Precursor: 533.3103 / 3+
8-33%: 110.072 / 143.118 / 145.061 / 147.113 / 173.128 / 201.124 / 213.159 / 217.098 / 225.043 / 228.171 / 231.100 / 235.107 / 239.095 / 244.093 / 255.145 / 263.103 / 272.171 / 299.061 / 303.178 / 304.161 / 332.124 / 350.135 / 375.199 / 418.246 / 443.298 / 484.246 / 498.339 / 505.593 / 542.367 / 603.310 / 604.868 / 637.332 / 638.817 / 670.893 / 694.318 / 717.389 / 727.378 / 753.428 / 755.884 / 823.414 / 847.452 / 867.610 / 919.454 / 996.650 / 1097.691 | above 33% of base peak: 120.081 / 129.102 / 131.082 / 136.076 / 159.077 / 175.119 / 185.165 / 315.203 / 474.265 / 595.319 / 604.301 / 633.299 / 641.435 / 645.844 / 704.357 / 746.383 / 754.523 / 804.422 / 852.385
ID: SAVDQTEIIVVKPAK
ID confidence: 99%
PTMs: none
Molecular formula: C71H124N18O23
Mass error: +0.2 ppm
Intensity explained: 26%
Bonds covered: 11 of 14
Order not shown by the fragments: S1-A2, D4-Q5, P13-A14
Identified fragments: 129.102 is y1-H2O; 131.082 is a2; 147.113 is y1; 159.077 is b2; 201.124 is y2-NH3; 315.203 is y3; 443.298 is y4; 542.367 is y5; 604.868 is y11-NH3++; 641.435 is y6; 670.893 is y12++; 754.523 is y7; 867.610 is y8; 996.650 is y9; 1097.691 is y10

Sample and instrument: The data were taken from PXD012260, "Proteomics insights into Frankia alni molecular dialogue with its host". Organism of origin: Frankia alni ACN14a. Recorded for this sample: strain: ACN14a. Proteins were cut into peptides with trypsin. Mass spectrometer: Q Exactive.